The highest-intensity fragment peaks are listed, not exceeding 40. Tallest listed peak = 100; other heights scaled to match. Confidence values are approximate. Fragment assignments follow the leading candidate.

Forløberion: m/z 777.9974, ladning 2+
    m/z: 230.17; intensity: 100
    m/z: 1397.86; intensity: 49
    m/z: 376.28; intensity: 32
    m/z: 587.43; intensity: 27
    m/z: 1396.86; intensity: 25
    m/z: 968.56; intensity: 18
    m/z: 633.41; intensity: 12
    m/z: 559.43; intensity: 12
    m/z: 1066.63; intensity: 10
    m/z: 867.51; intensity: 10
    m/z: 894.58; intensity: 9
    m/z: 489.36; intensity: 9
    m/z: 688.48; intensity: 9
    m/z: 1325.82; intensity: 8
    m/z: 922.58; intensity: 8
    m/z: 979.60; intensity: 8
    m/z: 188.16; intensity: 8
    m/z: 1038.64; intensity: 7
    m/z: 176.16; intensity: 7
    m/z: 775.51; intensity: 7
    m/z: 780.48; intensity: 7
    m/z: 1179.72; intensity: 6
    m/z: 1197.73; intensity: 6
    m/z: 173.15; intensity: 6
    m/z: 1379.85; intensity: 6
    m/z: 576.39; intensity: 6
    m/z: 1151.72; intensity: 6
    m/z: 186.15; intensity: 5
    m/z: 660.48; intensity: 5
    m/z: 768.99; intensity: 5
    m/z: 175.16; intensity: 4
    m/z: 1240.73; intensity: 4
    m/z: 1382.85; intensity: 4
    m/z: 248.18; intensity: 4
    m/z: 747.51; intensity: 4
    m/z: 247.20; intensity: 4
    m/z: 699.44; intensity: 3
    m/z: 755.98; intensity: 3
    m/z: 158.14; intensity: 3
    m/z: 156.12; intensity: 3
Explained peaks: intact tag = 230.17, y1 = 376.28, y2 = 489.36, a1 = 559.43, y3 = 576.39, b1 = 587.43, y4 = 633.41, a2 = 660.48, b2 = 688.48, a3 = 747.51, precursor-H2O^2 = 768.99, b3 = 775.51, y5 = 780.48, y6 = 867.51, a4 = 894.58, b4 = 922.58, y7 = 968.56, b5 = 979.60, a6 = 1038.64, b6 = 1066.63, a7 = 1151.72, b7 = 1179.72
Candidate: [+229.1629]-K[+229.1629]TSFGSLK[+229.1629]
Certainty: 99%
Next best: none
Calculated mass: 1553.9750 Da; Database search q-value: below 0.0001; Residues whose order the peaks leave open: none

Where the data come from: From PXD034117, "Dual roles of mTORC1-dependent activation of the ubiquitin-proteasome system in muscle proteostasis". Sample source (organism): Mus musculus. Proteomics of mouse muscle with chronic mTORC1 stimulation through muscle-specific Tsc1 deletion, with or without PKB/Akt stimulation, compared with controls. The study tests how mTORC1 drives ubiquitin-proteasome system stimulation and muscle atrophy. Conditions of this sample: material: skeletal muscle. The sample was digested using trypsin. Measurements were performed with Q Exactive HF as the instrument.